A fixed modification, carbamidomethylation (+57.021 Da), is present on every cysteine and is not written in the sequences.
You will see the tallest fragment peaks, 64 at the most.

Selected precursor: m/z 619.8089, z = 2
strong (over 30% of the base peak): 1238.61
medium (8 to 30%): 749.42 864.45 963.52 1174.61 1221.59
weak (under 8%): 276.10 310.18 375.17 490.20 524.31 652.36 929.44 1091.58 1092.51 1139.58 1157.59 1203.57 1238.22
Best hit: M[Oxidation]QVDPQK[hydroxyisobutyryl]YK, probability 0.90
Mods: oxidation on M1 and hydroxyisobutyrylation on K7
Precursor error: +1.6 ppm
Explained intensity: 83%
Protein's organism: Mus musculus
Order not shown by the fragments: none
Ions assigned: 310.18 y2; 524.31 y3; 652.36 y4; 749.42 y5; 864.45 y6; 963.52 y7; 1091.58 y8; 276.10 b2; 375.17 b3; 490.20 b4; 929.44 b7; 1092.51 b8; 1238.61 parent

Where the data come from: The specimen is from Mus musculus. Sample conditions: material: kidney. Digestion was done with trypsin. Measurements were performed with timsTOF Pro as the instrument. Multiply charged fragments may be listed at their singly charged m/z, since the data were charge-deconvoluted.